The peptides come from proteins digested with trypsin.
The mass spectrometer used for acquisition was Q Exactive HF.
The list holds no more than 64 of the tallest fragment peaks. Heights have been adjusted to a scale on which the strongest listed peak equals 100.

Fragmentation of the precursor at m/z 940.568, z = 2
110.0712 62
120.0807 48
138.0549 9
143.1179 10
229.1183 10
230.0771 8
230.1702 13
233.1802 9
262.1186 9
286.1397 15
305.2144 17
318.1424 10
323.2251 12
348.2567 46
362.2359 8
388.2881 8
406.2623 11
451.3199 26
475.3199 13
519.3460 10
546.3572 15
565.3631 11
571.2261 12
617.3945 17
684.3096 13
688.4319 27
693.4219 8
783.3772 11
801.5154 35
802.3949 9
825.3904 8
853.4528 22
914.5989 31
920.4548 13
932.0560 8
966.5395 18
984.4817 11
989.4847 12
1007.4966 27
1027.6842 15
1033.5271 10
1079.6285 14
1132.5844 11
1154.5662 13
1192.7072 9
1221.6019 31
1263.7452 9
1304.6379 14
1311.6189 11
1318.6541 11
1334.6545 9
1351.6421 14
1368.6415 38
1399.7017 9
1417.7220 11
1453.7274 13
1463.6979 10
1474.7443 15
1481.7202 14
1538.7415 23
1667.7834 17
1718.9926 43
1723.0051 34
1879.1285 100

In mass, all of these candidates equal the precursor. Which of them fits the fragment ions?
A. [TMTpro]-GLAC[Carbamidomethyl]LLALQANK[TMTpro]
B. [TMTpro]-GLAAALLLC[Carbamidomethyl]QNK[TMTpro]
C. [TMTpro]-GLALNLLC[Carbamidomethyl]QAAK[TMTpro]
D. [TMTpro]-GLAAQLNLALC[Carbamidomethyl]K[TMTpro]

[TMTpro]-GLAAALLLC[Carbamidomethyl]QNK[TMTpro], listed as B.

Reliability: 0.99
Assigned peaks: y1 (451.3199) | y2 (565.3631) | y3 (693.4219) | y4 (853.4528) | y5 (966.5395) | y6 (1079.6285) | y7 (1192.7072) | y8 (1263.7452) | b1 (362.2359) | b2 (475.3199) | b3 (546.3572) | b4 (617.3945) | b5 (688.4319) | b6 (801.5154) | b7 (914.5989) | b8 (1027.6842) | precursor-NH3^2+ (932.0560) | intact tag (305.2144)